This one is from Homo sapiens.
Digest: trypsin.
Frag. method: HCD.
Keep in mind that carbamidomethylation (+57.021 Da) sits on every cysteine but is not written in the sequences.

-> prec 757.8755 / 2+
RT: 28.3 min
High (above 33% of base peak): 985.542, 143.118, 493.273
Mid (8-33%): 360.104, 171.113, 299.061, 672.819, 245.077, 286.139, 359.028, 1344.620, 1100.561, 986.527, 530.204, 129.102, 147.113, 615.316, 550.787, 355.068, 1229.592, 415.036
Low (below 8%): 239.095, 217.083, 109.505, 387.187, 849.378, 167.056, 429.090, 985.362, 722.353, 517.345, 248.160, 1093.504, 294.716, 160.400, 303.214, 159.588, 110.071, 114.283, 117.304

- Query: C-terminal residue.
  It is lysine (K).

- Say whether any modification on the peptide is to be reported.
  None.

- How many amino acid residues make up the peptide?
  Residue count: 13.

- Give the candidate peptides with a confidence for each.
  1) AVDEDPENQTLRK (0.99)

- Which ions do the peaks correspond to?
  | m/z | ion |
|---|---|
| 129.102 | y1-H2O |
| 143.118 | a2 |
| 147.113 | y1 |
| 171.113 | b2 |
| 217.083 | int. DE-CO |
| 245.077 | int. DE |
| 286.139 | b3 |
| 303.214 | y2 |
| 360.104 | int. DED |
| 493.273 | y8++ |
| 517.345 | y4 |
| 530.204 | b5 |
| 550.787 | y9++ |
| 615.316 | y10++ |
| 672.819 | y11++ |
| 722.353 | y12++ |
| 985.542 | y8 |
| 1100.561 | y9 |
| 1229.592 | y10 |
| 1344.620 | y11 |

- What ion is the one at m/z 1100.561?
  Identity of m/z 1100.561: y9 - the last 9 residues (DPENQTLRK), charge 1+.

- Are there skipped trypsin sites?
  The peptide has 1, after R12.

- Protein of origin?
  Kinesin-associated protein 3 (KIFAP3, Q92845), residues 247 to 259.